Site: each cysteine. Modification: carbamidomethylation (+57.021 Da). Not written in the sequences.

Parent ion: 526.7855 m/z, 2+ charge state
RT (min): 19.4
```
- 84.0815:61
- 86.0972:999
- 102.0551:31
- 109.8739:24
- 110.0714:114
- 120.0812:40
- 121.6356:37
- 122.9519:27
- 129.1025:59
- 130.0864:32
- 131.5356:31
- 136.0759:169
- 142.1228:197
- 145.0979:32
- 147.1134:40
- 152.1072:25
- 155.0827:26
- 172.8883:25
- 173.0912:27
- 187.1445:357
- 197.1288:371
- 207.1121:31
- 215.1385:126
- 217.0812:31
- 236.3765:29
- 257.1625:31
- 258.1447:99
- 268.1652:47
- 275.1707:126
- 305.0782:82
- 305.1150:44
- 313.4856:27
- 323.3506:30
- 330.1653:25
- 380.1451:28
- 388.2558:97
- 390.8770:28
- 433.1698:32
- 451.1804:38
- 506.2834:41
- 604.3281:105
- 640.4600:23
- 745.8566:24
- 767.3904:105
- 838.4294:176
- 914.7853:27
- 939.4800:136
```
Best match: ITAYSEIQK, 99%
Modified residues: none
Precursor mass error: +1.4 ppm
Explained intensity: 78%
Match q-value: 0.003
Measured neutral mass: 1051.556 Da
Peptide ends: one end was not made by the enzyme
Residues whose order the peaks leave open: S5-E6
Assignments: imm. L/I = 86.0972, b2-H2O = 197.1288, a2 = 187.1445, y7 = 838.4294, imm. Y = 136.0759, y8 = 939.4800, y2 = 275.1707, b2 = 215.1385, y6 = 767.3904, y5 = 604.3281, y2-NH3 = 258.1447, y3 = 388.2558, imm. K-NH3 = 84.0815, y1-H2O = 129.1025, b3-H2O = 268.1652, y1 = 147.1134, int(AYSE) = 451.1804, y1-NH3 = 130.0864, int(TA-CO) = 145.0979, int(SE) = 217.0812, imm. E = 102.0551, y2-H2O = 257.1625, int(YSE) = 380.1451, int(TA) = 173.0912, int(TA-H2O) = 155.0827, int(SEI) = 330.1653

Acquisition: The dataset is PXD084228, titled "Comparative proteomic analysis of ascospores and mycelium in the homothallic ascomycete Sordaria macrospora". Sample organism: Sordaria macrospora. Sample details: genotype: wild type; medium: SWG medium. The protein sample was treated with trypsin for digestion. Measured on Q Exactive HF (HCD).